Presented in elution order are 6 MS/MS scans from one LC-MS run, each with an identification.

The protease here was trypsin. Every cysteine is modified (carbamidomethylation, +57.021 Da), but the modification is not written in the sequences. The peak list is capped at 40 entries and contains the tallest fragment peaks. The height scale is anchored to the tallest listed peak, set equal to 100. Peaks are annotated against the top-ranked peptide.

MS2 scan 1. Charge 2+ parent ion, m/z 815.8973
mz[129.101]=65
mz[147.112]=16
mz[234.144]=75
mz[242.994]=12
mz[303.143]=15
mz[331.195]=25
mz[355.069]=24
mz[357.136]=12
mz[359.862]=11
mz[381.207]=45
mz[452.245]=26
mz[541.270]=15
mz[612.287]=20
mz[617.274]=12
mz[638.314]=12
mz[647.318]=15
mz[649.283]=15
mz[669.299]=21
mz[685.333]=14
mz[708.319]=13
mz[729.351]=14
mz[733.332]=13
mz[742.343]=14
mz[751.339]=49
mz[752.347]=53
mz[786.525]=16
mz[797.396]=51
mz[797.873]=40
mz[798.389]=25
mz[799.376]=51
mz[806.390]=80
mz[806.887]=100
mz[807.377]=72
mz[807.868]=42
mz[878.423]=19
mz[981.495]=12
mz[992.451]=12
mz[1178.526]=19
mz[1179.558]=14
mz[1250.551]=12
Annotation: 147.11 (y1 +K) | 234.14 (y2 +S) | 381.21 (y3 +F) | 452.25 (y4 +A) | 638.31 (y6 +GE) | 752.35 (y7 +N) | 981.50 (y9 +TK) | 649.28 (b5) | 878.42 (b7 +TK) | 992.45 (b8 +N) | 1178.53 (b10 +GE) | 742.34 (b13(2+) +AFS) | 129.10 (y1-H2O) | 303.14 (b2-NH3) | 733.33 (b13-H2O(2+)) | 806.39 (precursor-H2O(2+)) | 806.89 (precursor-NH3(2+))
Ranked matches:
1) YRAEETKNGEAFSK as its M+1 isotope: 0.99
Chemical formula: C70H108N20O25; Matched intensity: 51%; Precursor neutral mass: 1629.780 Da (M+1 peak)

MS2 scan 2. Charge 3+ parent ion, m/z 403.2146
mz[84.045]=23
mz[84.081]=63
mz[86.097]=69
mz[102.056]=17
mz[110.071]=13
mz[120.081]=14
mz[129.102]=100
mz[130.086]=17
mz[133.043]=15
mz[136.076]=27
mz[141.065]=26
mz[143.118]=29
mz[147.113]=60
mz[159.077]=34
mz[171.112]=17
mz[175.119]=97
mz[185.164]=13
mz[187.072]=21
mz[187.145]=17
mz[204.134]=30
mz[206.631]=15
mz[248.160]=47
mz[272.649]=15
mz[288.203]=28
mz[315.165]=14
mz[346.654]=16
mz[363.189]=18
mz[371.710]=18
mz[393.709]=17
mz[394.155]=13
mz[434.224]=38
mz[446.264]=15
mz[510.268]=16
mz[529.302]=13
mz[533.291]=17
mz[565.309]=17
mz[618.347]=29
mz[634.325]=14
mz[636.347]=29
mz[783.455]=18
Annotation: 147.11 (y1 +K) | 248.16 (y2 +T) | 363.19 (y3 +D) | 434.22 (y4 +A) | 533.29 (y5 +V) | 129.10 (y1-H2O) | 130.09 (y1-NH3) | 84.05 (imm E-H2O) | 84.08 (imm K-NH3) | 102.06 (imm E)
Ranked matches:
1) TKVDETVADTK as its M+1 isotope: 0.99
Chemical formula: C50H87N13O21; Matched intensity: 36%; Precursor neutral mass: 1206.622 Da (M+1 peak)

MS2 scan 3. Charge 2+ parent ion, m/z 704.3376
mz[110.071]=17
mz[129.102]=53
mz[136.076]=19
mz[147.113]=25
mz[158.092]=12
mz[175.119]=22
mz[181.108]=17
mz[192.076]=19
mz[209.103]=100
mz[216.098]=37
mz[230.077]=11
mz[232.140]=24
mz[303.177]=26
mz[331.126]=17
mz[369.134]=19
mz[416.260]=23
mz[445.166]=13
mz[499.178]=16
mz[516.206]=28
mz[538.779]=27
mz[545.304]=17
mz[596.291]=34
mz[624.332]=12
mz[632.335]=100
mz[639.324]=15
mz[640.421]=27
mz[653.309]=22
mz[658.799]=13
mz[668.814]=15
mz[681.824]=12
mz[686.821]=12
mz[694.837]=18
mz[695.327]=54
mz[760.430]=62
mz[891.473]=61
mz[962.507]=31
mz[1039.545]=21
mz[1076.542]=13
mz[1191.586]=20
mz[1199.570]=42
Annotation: 147.11 (y1 +K) | 891.47 (y8) | 962.51 (y9 +A) | 1076.54 (y10 +N) | 538.78 (y10(2+)) | 1191.59 (y11 +D) | 596.29 (y11(2+)) | 653.31 (y12(2+) +N) | 216.10 (b2 +TN) | 331.13 (b3 +D) | 445.17 (b4 +N) | 516.21 (b5 +A) | 129.10 (y1-H2O) | 499.18 (b5-NH3) | 694.84 (precursor-H2O(2+)) | 695.33 (precursor-NH3(2+))
Ranked matches:
1) TNDNADADTKITK as its M+1 isotope: 0.90
Chemical formula: C56H95N17O25; Matched intensity: 42%; Precursor neutral mass: 1406.661 Da (M+1 peak)

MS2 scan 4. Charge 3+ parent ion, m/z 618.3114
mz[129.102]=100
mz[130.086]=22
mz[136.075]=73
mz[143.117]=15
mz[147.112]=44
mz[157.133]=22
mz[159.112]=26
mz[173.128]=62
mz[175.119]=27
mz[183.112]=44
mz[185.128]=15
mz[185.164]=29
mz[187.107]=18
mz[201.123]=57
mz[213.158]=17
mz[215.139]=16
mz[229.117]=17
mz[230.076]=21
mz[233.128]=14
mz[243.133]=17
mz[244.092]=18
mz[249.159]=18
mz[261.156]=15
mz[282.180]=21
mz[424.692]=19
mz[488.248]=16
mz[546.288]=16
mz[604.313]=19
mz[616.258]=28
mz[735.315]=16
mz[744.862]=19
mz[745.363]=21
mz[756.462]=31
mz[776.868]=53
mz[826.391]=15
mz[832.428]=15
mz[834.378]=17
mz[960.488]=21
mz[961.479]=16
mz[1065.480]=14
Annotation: 147.11 (y1 +K) | 261.16 (y2 +N) | 546.29 (y5 +GDL) | 1065.48 (y10) | 776.87 (y14(2+)) | 201.12 (b2 +VT) | 129.10 (y1-H2O) | 130.09 (y1-NH3) | 183.11 (b2-H2O) | 282.18 (b3-H2O) | 173.13 (a2) | 488.25 (int PDKF)
Ranked matches:
1) VTVPDKFTGDVM[Oxidation]GDLNK as its M+1 isotope: 0.85
Chemical formula: C80H130N20O28S; Matched intensity: 44%; Precursor neutral mass: 1851.912 Da (M+1 peak)

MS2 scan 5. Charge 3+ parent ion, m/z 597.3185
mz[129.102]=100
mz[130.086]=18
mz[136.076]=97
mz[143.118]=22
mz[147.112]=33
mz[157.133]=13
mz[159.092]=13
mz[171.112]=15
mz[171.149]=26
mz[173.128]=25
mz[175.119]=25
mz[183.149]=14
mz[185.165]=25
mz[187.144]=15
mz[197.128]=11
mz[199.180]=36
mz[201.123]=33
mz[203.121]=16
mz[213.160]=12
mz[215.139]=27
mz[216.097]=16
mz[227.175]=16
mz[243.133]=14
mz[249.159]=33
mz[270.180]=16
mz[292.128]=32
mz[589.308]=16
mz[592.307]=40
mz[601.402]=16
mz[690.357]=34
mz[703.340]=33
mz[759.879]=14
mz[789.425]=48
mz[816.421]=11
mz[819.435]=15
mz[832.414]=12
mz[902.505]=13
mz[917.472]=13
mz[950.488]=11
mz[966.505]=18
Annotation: 175.12 (y1 +R) | 917.47 (y8) | 703.34 (y12(2+)) | 759.88 (y13(2+) +I) | 816.42 (y14(2+) +L) | 270.18 (b3 +GVL) | 129.10 (a2)
Ranked matches:
1) GVLICNTLEEAKEGVR as its M+2 isotope: 0.85
Chemical formula: C75H130N22O26S; Matched intensity: 21%; Precursor neutral mass: 1788.934 Da (M+2 peak)

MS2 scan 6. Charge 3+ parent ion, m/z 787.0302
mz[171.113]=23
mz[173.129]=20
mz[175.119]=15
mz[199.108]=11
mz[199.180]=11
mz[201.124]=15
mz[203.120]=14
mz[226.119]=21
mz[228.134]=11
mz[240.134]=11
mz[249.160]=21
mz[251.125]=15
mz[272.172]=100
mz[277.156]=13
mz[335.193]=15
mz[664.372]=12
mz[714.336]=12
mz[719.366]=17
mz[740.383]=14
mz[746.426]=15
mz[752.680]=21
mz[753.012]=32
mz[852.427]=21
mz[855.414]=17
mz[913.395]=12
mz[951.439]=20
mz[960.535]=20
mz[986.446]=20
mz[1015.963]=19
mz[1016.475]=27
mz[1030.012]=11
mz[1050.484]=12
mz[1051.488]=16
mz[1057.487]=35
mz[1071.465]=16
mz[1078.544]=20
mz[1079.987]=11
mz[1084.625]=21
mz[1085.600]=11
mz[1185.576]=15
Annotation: 335.19 (y3 +STK) | 740.38 (y6 +EYL) | 855.41 (y7 +D) | 986.45 (y8 +M) | 1057.49 (y9 +A) | 1185.58 (y10 +K) | 951.44 (y16(2+)) | 1015.96 (y17(2+) +E) | 1079.99 (y18(2+) +Q) | 752.68 (y19(3+) +P) | 199.11 (b2 +TP) | 913.40 (b8) | 714.34 (y12-NH3(2+)) | 1071.47 (y18-NH3(2+)) | 171.11 (a2) | 753.01 (y19(3+) M+1)
Ranked matches:
1) TPQEAQEEMQKAMDEYLSTK as its M+2 isotope: 0.99
Chemical formula: C98H157N25O38S2; Matched intensity: 38%; Precursor neutral mass: 2358.069 Da (M+2 peak)